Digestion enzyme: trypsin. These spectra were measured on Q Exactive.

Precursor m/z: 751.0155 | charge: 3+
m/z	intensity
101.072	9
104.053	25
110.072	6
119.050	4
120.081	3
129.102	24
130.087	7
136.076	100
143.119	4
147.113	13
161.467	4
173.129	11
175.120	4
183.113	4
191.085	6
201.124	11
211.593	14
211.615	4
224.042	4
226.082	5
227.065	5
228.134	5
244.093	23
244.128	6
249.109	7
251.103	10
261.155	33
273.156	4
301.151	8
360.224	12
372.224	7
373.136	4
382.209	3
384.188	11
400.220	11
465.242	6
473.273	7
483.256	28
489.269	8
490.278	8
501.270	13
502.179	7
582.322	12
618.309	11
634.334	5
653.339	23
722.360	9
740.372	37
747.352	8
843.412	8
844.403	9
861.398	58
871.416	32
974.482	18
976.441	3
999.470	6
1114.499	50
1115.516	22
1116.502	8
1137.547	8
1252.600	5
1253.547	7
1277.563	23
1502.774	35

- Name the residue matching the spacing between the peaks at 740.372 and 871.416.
  The interval measures 131.044 and matches methionine (M), residue mass 131.040.

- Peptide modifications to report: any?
  No modifications to list.

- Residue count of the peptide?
  18 residues in total.

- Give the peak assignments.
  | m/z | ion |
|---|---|
| 147.113 | y1 +K |
| 261.155 | y2 +N |
| 360.224 | y3 +V |
| 489.269 | y4 +E |
| 618.309 | y5 +E |
| 747.352 | y6 +E |
| 861.398 | y7 +N |
| 974.482 | y8 +I |
| 1137.547 | y9 +Y |
| 490.278 | b4 |
| 653.339 | b5 +Y |
| 740.372 | b6 +S |
| 871.416 | b7 +M |
| 999.470 | b8 +Q |
| 1114.499 | b9 +D |
| 1277.563 | b10 +Y |
| 129.102 | y1-H2O |
| 130.087 | y1-NH3 |
| 244.128 | y2-NH3 |
| 722.360 | b6-H2O |
| 228.134 | int IN |
| 244.093 | int QD |
| 251.103 | int YS |
| 373.136 | int NEE |
| 502.179 | int NEEE |
| 101.072 | immonium Q |
| 104.053 | immonium M |
| 136.076 | immonium Y |

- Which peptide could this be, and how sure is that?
  YRAVYSMQDYINEEEVNK, probability 99%

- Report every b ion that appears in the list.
  b4, b5, b6, b7, b8, b9 and b10.